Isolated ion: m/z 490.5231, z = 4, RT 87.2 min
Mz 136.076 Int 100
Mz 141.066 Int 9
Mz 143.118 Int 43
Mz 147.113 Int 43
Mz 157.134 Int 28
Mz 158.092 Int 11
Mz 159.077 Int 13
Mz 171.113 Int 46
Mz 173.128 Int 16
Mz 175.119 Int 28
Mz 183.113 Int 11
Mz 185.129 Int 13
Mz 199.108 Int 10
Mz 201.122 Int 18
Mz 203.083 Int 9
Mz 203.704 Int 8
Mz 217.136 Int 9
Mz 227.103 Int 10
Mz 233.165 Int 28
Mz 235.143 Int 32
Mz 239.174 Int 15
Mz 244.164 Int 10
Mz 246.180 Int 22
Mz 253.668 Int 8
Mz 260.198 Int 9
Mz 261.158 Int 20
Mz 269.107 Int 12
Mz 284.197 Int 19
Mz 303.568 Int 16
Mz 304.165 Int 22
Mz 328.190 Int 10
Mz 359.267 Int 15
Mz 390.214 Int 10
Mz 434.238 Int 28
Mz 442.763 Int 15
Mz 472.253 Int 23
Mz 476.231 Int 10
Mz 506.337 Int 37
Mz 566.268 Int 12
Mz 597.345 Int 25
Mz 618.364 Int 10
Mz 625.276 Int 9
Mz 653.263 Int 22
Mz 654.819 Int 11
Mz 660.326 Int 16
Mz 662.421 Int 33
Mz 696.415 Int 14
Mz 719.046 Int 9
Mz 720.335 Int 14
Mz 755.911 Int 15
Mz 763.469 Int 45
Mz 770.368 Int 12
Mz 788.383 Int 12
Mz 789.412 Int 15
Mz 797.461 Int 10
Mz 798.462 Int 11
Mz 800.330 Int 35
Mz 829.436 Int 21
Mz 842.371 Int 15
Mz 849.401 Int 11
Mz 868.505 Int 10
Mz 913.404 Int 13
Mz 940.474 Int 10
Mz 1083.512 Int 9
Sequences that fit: {"VAIFGGTHGNELTGVFLVK": "very high"}
Modifications: none | Formula: C91H143N23O25 | Mass error: +0.4 ppm | Bonds covered: 10 of 18 | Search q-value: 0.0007 | From protein: Aspartoacylase (ASPA, P46446) | Location: 14-32 | Species: Bos taurus | Neutral mass: 1958.063 Da | Residues whose order the peaks leave open: V1-A2, F4-G6, T7-E11, G14-V15
Fragment matches:
b2+ 171.113
y7+ 763.469
a2+ 143.118
y1+ 147.113
y4+ 506.337
y6+ 662.421
y13+++ 472.253
y2+ 246.180
GVF internal 304.165
y16-H2O++ 829.436
b3+ 284.197
y3+ 359.267
y15-H2O++ 755.911
b11+ 1083.512
y4++ 253.668

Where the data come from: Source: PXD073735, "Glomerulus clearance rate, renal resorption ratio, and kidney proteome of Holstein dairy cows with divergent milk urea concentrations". Source organism: Bos taurus. Recorded for this sample: strain: German Holstein; material: kidney cortex and medulla; medium: total mixed ration, 15% crude protein. Proteins were digested with trypsin. Mass spectrometer: Q Exactive HF.